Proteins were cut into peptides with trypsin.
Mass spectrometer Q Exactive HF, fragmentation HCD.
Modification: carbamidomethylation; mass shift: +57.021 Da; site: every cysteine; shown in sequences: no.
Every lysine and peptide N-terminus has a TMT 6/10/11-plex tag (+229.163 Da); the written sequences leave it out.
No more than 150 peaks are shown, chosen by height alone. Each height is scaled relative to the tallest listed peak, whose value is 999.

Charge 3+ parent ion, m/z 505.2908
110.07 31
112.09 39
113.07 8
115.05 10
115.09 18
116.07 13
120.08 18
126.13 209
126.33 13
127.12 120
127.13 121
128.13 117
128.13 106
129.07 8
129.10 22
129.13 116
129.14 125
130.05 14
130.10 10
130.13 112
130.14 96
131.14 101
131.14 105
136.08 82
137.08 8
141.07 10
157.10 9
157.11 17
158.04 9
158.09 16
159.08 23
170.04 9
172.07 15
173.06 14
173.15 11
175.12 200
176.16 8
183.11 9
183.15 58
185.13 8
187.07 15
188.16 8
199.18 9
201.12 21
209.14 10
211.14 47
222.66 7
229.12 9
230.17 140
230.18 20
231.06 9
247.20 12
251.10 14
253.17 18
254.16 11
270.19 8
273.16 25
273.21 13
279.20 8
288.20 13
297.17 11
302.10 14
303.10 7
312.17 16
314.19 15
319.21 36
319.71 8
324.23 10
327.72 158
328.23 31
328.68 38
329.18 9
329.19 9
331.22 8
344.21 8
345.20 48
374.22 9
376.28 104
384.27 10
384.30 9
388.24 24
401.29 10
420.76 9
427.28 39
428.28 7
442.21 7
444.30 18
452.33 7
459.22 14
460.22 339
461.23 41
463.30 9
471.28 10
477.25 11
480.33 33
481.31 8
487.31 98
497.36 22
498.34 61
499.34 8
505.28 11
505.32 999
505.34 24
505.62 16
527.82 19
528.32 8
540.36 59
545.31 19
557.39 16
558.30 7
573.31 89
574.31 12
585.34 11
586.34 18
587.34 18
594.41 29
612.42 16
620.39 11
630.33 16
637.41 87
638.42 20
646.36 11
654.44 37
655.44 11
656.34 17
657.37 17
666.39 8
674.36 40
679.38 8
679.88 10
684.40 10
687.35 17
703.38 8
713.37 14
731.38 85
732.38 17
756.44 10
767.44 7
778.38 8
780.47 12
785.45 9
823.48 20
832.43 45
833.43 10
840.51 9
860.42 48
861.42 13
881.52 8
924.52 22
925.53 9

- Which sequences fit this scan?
  DDITGEPLIRR [99%]

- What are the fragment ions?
  112.09: imm. R-NH3; 126.13: reporter ion; 127.12: reporter ion; 127.13: reporter ion; 128.13: reporter ion; 128.13: reporter ion; 129.13: reporter ion; 129.14: reporter ion; 130.13: reporter ion; 130.14: reporter ion; 131.14: reporter ion; 131.14: reporter ion; 141.07: int TG-H2O; 157.11: y1-H2O; 158.09: y1-NH3; 159.08: int TG; 175.12: y1; 183.15: int PL-CO; 187.07: int GE; 201.12: int DI-CO; 211.14: int PL; 222.66: y3²⁺; 229.12: int DI; 230.17: cleaved tag; 270.19: int IR; 279.20: y4²⁺; 314.19: y2-NH3; 319.21: y5-NH3²⁺; 319.71: y5-NH3²⁺ M+1; 324.23: int PLI; 327.72: y5²⁺; 328.23: y5²⁺ M+1; 331.22: y2; 345.20: b1; 420.76: y7²⁺; 427.28: y3-NH3; 428.28: y3-NH3 M+1; 442.21: b2-H2O; 444.30: y3; 460.22: b2; 461.23: b2 M+1; 471.28: y8²⁺; 480.33: int PLIR; 527.82: y9²⁺; 528.32: y9²⁺ M+1; 540.36: y4-NH3; 545.31: a3; 557.39: y4; 573.31: b3; 574.31: b3 M+1; 585.34: y10²⁺; 637.41: y5-NH3; 638.42: y5-NH3 M+1; 646.36: a4; 654.44: y5; 655.44: y5 M+1; 656.34: b4-H2O; 674.36: b4; 703.38: a5; 713.37: b5-H2O; 731.38: b5; 732.38: b5 M+1; 823.48: y7-NH3; 832.43: a6; 833.43: a6 M+1; 840.51: y7; 860.42: b6; 861.42: b6 M+1; 924.52: y8-NH3; 925.53: y8-NH3 M+1

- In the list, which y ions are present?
  y1, y2, y3, y4, y5, y7, y8, y9 and y10.

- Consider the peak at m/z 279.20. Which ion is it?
  m/z 279.20 represents y4²⁺, namely the last 4 residues (LIRR), charge 2+.